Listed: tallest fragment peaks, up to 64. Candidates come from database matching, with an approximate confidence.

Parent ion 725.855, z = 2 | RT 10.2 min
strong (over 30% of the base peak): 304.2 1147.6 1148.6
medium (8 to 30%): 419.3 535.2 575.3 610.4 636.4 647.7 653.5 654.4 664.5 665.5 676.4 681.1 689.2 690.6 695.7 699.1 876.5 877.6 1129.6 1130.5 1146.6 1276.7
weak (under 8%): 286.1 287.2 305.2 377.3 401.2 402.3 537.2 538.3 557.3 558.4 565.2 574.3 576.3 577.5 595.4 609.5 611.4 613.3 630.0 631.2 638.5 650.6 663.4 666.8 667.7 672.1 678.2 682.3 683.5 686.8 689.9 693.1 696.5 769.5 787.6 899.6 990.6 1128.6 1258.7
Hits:
1. [+304.2054]-TEEPDRDER - high
PTMs: an iTRAQ 8-plex tag on the N-terminus
Elemental formula: C51[13C]7H95N18[15N]O24
Cleavages seen: 6 of 8
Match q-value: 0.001
Measured neutral mass: 1449.695 Da
Order not fixed by the main ion series: T1-E2, P4-D5
Assignments: 286.1: y2-H2O+, 287.2: y2-NH3+, 304.2: y2+, 401.2: y3-H2O+, 419.3: y3+, 535.2: b2+, 557.3: y4-H2O+, 558.4: y4-NH3+, 575.3: y4+, 576.3: y4+ 13C, 636.4: a3+, 664.5: b3+, 665.5: b3+ 13C, 769.5: y6-H2O+, 876.5: b5+, 877.6: b5+ 13C, 1129.6: b7-H2O+, 1147.6: b7+, 1148.6: b7+ 13C, 1258.7: b8-H2O+, 1276.7: b8+

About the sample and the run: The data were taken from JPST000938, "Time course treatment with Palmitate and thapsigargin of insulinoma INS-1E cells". The analysed material came from Rattus rattus. The sample: material: INS-1E insulinoma cells; strain: INS-1E. The protease here was trypsin. Acquisition: CID on LTQ Orbitrap Velos. Low-resolution MS/MS; allow 0.5 m/z on fragment masses.